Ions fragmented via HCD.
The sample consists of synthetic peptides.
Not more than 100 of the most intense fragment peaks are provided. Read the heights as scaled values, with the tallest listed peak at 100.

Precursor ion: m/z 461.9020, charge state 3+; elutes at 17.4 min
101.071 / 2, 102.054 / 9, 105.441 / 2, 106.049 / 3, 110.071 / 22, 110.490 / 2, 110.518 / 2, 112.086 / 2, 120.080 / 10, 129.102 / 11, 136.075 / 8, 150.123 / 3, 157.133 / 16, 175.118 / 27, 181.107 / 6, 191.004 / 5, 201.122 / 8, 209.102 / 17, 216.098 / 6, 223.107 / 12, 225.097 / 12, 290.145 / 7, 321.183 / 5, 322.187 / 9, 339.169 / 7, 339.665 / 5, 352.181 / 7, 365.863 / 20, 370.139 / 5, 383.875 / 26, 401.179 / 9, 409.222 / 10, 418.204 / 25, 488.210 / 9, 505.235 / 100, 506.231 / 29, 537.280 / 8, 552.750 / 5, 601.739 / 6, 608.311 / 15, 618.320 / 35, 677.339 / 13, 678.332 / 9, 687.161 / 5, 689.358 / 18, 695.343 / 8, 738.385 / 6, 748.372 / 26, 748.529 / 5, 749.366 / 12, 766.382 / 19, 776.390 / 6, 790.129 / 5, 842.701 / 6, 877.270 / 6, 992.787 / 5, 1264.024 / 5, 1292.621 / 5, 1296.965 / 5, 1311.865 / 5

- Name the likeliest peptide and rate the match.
  ALHSQASAISQDR (0.99)

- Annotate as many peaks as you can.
  505.235 y4; 618.320 y5; 175.118 y1; 748.372 b8-H2O; 418.204 y3; 110.071 H immonium; 766.382 b8; 689.358 y6; 157.133 a2; 608.311 b6; 677.339 b7-H2O; 225.097 int. HS; 749.366 b8-NH3; 409.222 b4; 322.187 b3; 488.210 y4-NH3; 401.179 y3-NH3; 201.122 int. IS; 537.280 b5; 695.343 b7; 339.169 b7-H2O++; 290.145 y2; 216.098 int. SQ; 776.390 y7; 738.385 a8; 339.665 b7-NH3++; 112.086 R-NH3 immonium; 101.071 Q immonium

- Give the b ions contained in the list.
  b3, b4, b5, b6, b7 and b8.

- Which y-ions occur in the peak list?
  y1, y2, y3, y4, y5, y6 and y7.